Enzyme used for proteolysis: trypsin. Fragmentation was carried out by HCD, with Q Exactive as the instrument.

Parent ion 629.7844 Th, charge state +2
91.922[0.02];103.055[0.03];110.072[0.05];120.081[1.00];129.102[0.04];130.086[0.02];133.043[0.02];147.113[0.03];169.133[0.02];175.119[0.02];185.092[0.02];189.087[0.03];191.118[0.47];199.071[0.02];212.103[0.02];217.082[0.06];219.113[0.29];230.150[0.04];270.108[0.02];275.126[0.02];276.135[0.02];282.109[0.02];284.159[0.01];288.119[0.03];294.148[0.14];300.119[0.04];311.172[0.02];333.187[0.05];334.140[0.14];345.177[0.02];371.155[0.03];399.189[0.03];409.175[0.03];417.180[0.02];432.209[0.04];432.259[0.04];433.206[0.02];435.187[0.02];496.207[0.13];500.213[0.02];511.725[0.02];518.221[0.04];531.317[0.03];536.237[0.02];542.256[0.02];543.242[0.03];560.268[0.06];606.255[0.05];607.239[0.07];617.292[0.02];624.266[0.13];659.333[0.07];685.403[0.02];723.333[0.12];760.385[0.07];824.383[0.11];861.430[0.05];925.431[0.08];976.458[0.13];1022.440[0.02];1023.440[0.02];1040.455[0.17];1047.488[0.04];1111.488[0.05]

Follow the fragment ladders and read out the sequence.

With m/z 629.7844 and charge 2+, the precursor has a neutral mass of 1257.554 Da.

In the y series, reading runs from the C-terminus and begins at water plus a proton (19.018):
y1 147.113: +128.095 = K
y2 294.148: +147.035 = M(+15.99)
y3 409.175: +115.027 = D
y4 496.207: +87.032 = S
y5 624.266: +128.059 = Q
y6 723.333: +99.067 = V
y7 824.383: +101.050 = T
y8 925.431: +101.048 = T
y9 1040.455: +115.024 = D
y10 1111.488: +71.033 = A
Whole peptide (MH+) minus the last y ion: 147.07 = F

b ladder (N-terminus first), start = proton (1.007):
b2 219.113: +218.106 = perhaps A + F (order unknown)
b3 334.140: +115.027 = D
b4 435.187: +101.047 = T
b5 536.237: +101.050 = T

FADTTVQSDM[+15.9949]K matches; calculated mass 1257.555 Da.

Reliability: 0.99
Ions assigned: 120.081 [immonium F]; 129.102 [y1-H2O]; 130.086 [y1-NH3]; 147.113 [y1]; 189.087 [internal-DT-CO]; 191.118 [a2]; 199.071 [internal-DT-H2O]; 217.082 [internal-DT]; 219.113 [b2]; 230.150 [y2-CH4SO]; 270.108 [internal-ADT-H2O]; 276.135 [y2-H2O]; 288.119 [internal-ADT]; 294.148 [y2]; 334.140 [b3]; 345.177 [y3-CH4SO]; 409.175 [y3]; 417.180 [b4-H2O]; 432.209 [y4-CH4SO]; 435.187 [b4]; 496.207 [y4]; 511.725 [y9-H2O++]; 518.221 [b5-H2O]; 536.237 [b5]; 560.268 [y5-CH4SO]; 606.255 [y5-H2O]; 607.239 [y5-NH3]; 617.292 [b6-H2O]; 624.266 [y5]; 659.333 [y6-CH4SO]; 723.333 [y6]; 760.385 [y7-CH4SO]; 824.383 [y7]; 861.430 [y8-CH4SO]; 925.431 [y8]; 976.458 [y9-CH4SO]; 1022.440 [y9-H2O]; 1023.440 [y9-H2O iso1]; 1040.455 [y9]; 1111.488 [y10]